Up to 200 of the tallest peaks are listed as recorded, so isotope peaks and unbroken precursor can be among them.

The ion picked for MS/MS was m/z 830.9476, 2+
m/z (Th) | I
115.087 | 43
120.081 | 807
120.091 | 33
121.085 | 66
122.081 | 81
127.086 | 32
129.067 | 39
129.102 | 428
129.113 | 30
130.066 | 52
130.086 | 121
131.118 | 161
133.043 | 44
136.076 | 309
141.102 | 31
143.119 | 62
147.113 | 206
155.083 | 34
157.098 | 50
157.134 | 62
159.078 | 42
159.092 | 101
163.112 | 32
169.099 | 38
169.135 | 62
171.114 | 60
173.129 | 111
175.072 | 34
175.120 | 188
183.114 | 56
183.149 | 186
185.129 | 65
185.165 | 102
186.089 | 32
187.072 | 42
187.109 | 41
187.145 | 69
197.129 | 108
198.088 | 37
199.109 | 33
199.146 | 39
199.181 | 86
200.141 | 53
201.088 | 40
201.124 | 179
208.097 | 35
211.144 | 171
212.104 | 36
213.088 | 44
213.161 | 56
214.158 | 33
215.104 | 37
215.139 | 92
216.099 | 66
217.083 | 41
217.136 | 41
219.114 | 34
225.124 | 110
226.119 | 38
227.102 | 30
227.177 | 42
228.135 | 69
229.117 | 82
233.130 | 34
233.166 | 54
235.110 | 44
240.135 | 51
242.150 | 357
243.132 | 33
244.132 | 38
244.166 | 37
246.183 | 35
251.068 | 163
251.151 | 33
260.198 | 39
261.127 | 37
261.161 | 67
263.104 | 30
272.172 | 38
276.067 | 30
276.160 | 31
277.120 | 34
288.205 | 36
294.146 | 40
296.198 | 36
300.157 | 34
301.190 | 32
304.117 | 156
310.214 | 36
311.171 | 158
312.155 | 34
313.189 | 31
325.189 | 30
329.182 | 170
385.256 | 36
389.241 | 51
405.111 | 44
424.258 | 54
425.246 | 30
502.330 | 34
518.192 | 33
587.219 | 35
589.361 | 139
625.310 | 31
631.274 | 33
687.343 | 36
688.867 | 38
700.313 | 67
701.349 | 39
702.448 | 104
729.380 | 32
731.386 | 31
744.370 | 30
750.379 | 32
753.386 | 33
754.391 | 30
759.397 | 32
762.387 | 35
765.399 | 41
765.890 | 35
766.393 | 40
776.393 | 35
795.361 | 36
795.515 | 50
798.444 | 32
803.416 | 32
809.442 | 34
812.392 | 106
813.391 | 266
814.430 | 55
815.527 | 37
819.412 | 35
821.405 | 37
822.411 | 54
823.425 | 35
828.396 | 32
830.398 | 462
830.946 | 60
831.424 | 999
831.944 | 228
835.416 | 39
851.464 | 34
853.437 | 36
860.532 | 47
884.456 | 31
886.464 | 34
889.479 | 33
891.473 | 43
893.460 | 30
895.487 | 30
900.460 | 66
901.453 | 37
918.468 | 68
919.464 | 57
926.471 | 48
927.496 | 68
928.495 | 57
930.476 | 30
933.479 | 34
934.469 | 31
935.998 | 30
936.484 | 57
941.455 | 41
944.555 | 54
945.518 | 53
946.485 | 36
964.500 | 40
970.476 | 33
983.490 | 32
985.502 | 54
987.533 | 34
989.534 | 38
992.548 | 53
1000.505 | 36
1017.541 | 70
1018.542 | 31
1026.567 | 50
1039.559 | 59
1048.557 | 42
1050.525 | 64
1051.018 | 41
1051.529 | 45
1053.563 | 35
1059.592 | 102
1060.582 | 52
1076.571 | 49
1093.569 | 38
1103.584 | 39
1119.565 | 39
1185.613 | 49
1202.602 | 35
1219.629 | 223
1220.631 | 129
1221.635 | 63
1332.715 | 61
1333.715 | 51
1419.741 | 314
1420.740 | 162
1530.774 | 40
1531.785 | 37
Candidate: LQSIC[+57.0215]DEILSLLEK 0.98
Molecular formula: C72H125N17O25S | Monoisotopic mass: 1659.8753 Da | Precursor mass error: +3.2 ppm | Explained intensity: 25% | Precursor neutral mass: 1659.881 Da
What each peak is:
y1-18: 129.102
y1-17: 130.086
Imm-C(cam): 133.043
y1: 147.113
a2: 214.158
b2-17: 225.124
b2: 242.150
y2: 276.160
a3: 301.190
b3-18: 311.171
b3-17: 312.155
b3: 329.182
y3: 389.241
int. C[+57.0215]DE: 405.111
b4-18: 424.258
b4-17: 425.246
y4: 502.330
int. IC[+57.0215]DE: 518.192
y5: 589.361
y6: 702.448
y13-18^2+: 765.399
y13-17^2+: 765.890
y13-17^2+ isotope: 766.393
y7: 815.527
parent^2+: 830.946
b8-18: 941.455
y8: 944.555
y9: 1059.592
y10-17: 1202.602
y10: 1219.629
y10 isotope: 1220.631
y10 2nd isotope: 1221.635
y11: 1332.715
y11 isotope: 1333.715
y12: 1419.741
y12 isotope: 1420.740
y13-17: 1530.774
y13-17 isotope: 1531.785

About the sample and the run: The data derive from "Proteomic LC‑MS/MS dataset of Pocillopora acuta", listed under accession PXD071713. The sample was prepared from Pocillopora acuta. The sample: material: whole larvae (pool of 10); time: stage 4 settler. Enzyme: trypsin. Instrument used: Q Exactive HF. Fragmentation used: HCD.